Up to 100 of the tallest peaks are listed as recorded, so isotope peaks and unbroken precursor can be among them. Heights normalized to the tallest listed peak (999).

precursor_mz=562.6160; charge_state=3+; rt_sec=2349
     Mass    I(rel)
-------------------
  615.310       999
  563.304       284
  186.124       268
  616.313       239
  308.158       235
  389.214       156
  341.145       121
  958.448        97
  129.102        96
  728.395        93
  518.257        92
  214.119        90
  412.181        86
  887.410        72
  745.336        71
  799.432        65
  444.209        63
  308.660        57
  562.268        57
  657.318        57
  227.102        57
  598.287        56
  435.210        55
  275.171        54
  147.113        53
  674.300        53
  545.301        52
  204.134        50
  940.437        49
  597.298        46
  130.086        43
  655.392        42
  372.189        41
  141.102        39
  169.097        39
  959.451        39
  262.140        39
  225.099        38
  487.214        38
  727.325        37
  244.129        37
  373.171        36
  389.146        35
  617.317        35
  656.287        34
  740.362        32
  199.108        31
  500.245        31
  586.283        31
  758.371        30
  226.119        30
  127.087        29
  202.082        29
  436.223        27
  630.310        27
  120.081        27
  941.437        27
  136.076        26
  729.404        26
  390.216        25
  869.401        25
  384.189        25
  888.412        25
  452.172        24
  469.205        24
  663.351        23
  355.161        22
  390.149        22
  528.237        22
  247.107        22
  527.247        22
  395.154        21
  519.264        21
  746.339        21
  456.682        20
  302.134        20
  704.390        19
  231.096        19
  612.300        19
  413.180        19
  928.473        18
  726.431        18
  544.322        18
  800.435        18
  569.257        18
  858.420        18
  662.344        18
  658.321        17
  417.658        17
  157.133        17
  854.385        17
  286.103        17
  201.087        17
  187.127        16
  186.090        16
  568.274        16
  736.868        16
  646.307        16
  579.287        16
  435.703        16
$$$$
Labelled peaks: 129.102 y1-H2O+, 130.086 y1-NH3+, 147.113 y1+, 186.124 a2+, 187.127 a2+ isotope, 199.108 internal PE-CO, 201.087 internal EA, 204.134 y2+, 214.119 b2+, 227.102 internal PE, 231.096 internal TE, 244.129 internal DK, 275.171 y3+, 302.134 internal EAT, 308.158 y6++, 308.660 y6++ isotope, 341.145 internal PEN, 355.161 internal DKE-H2O, 372.189 y4-NH3+, 373.171 internal DKE, 389.214 y4+, 390.216 y4+ isotope, 412.181 internal PENA, 444.209 b8++, 469.205 internal PENAG, 500.245 y5-H2O+, 518.257 y5+, 519.264 y5+ isotope, 568.274 b5-H2O+, 569.257 b5-NH3+, 586.283 b5+, 597.298 y6-H2O+, 598.287 y6-NH3+, 615.310 y6+, 616.313 y6+ isotope, 617.317 y6+ 2nd isotope, 657.318 b6+, 658.321 b6+ isotope, 728.395 y7+, 729.404 y7+ isotope, 736.868 y14++, 740.362 b7-H2O+, 758.371 b7+, 799.432 y8+, 800.435 y8+ isotope, 869.401 b8-H2O+, 887.410 b8+, 888.412 b8+ isotope, 928.473 y9+, 940.437 b9-H2O+, 941.437 b9-H2O+ isotope, 958.448 b9+, 959.451 b9+ isotope
Ranking: {"NVDKEATEALPENAGK": "high"}
Calculated monoisotopic mass: 1684.8268 Da
Error: -0.4 ppm
Species: Segatella baroniae
Measured neutral mass: 1684.826 Da
Residues whose order the peaks leave open: N1-V2, D3-E5

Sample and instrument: The specimen is from Segatella baroniae B14. Digestion enzyme: trypsin. The peptide ions were fragmented by HCD; the mass spectrometer was Q Exactive HF.